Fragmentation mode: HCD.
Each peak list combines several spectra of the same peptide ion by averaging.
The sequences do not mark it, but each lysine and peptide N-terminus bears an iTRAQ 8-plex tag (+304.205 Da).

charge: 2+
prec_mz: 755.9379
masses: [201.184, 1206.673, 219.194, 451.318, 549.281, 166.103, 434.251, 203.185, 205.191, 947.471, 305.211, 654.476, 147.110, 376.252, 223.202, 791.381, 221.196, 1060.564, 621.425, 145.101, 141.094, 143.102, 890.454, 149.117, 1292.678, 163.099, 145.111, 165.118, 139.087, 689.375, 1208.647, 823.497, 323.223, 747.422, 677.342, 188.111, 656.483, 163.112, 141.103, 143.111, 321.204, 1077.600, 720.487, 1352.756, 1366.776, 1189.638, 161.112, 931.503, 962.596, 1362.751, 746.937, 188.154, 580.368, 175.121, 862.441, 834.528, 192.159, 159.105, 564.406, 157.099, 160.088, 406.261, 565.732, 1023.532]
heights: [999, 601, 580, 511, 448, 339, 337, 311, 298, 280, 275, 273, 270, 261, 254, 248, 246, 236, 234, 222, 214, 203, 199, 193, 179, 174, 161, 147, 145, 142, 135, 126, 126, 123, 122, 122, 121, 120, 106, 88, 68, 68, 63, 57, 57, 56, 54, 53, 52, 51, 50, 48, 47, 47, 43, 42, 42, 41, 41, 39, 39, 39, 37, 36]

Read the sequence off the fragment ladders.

The precursor at m/z 755.9379, charge 2+, has a neutral mass of 1509.861 Da.

y ladder as read from the C-terminus, with water plus a proton (19.018) as the base:
y1 451.318: +432.300 = K(+304.21)
y2 564.406: +113.088 = L/I
y3 621.425: +57.019 = G
y4 720.487: +99.062 = V
y5 834.528: +114.041 = N
y6 962.596: +128.068 = Q
MH+ minus the last y ion: 548.27 = a gap (could be D + E, after taking off the terminal +304.21, in either order)

b ladder, read from the N-terminal end, beginning with a proton (1.007):
b1 434.251: +433.244 = E with the terminal +304.21
b2 549.281: +115.030 = D
b3 677.342: +128.061 = Q
b4 791.381: +114.039 = N
b5 890.454: +99.073 = V
b6 947.471: +57.017 = G
b7 1060.564: +113.093 = L/I
MH+ - H2O - last b ion: 432.29 = K(+304.21)

This spectrum was matched to EDQNVGIK, which has a computed mass of 1509.861 Da. The ladders do not distinguish L from I.

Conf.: high
Ion assignments: 451.318: y1, 564.406: y2, 621.425: y3, 720.487: y4, 834.528: y5, 962.596: y6, 1077.600: y7, 434.251: b1, 549.281: b2, 677.342: b3, 791.381: b4, 890.454: b5, 947.471: b6, 1060.564: b7, 406.261: a1, 746.937: parent-H2O^2, 747.422: parent-NH3^2, 305.211: whole tag